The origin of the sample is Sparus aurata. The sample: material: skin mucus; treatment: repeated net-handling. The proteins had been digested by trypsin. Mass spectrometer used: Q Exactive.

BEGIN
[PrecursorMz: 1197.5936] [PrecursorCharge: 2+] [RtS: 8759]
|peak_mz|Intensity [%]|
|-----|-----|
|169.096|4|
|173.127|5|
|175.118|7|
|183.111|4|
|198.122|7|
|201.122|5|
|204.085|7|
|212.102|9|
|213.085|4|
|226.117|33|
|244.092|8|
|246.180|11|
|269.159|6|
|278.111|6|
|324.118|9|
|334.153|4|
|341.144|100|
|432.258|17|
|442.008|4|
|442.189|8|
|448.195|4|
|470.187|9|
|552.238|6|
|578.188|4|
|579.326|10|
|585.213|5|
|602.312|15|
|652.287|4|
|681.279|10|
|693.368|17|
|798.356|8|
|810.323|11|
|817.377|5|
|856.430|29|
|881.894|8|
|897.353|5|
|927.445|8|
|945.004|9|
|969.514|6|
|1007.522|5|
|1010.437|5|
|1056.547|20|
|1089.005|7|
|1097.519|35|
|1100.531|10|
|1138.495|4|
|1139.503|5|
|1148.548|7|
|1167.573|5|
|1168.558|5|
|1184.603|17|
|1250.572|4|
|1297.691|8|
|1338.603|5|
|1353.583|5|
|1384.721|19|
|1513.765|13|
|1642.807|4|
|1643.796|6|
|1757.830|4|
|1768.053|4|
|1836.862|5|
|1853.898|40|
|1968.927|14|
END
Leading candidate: VTPQDPNEESLQSIYNFWVK [probable, 90%]
Formula: C109H160N26O35; Protein match: Nucleolar and coiled-body phosphoprotein 1 (nolc1, A0A671YKV0); Protein's organism: Sparus aurata
Peak identities: 173.127 = a2 | 183.111 = b2-H2O | 198.122 = internal PQ-CO | 201.122 = b2 | 212.102 = internal PN | 213.085 = internal DP | 226.117 = internal PQ | 244.092 = internal QD | 246.180 = y2 | 278.111 = internal YN | 334.153 = internal FW | 341.144 = internal PQD | 432.258 = y3 | 442.189 = internal TPQD | 448.195 = internal NFW | 470.187 = internal PNEE | 552.238 = internal PQDPN | 579.326 = y4 | 681.279 = internal PQDPNE | 693.368 = y5 | 856.430 = y6 | 927.445 = y15(2+) | 969.514 = y7 | 1010.437 = b9 | 1056.547 = y8 | 1089.005 = y18-NH3(2+) | 1097.519 = y18(2+) | 1167.573 = y9-NH3 | 1184.603 = y9 | 1297.691 = y10 | 1338.603 = b12 | 1384.721 = y11 | 1513.765 = y12 | 1642.807 = y13 | 1643.796 = y13 isotope | 1836.862 = y15-NH3 | 1853.898 = y15 | 1968.927 = y16